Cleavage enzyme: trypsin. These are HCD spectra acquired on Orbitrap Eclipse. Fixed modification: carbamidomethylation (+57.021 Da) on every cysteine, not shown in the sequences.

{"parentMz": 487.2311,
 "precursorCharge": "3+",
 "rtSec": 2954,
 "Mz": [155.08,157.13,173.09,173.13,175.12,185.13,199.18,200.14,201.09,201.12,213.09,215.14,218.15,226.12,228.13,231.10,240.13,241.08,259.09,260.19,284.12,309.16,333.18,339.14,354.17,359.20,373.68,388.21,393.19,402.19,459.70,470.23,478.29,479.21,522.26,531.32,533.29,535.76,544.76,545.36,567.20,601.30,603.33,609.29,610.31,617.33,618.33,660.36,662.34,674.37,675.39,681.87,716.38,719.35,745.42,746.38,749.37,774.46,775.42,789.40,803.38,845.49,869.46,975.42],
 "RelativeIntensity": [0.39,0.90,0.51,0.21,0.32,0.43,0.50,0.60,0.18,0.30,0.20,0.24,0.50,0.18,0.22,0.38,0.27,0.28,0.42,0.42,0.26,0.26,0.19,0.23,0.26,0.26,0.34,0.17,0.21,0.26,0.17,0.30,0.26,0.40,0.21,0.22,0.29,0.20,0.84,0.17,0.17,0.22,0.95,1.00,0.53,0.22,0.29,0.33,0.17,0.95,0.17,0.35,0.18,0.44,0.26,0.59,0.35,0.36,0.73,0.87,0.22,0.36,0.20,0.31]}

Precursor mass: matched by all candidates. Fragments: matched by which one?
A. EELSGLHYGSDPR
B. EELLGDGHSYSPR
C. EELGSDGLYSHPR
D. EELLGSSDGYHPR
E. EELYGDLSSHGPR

B

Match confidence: confident
Assigned peaks: 609.29 (y5+), 544.76 (y10++), 259.09 (b2+), 479.21 (y9-H2O++), 231.10 (a2+), 373.68 (y6++), 175.12 (y1+), 975.42 (y9+), 241.08 (b2-H2O+), 354.17 (b3-H2O+), 402.19 (y7++), 359.20 (y3+), 803.38 (y7+), 601.30 (y11++), 522.26 (y4+), 393.19 (y7-H2O++), 535.76 (y10-H2O++), 459.70 (y8++)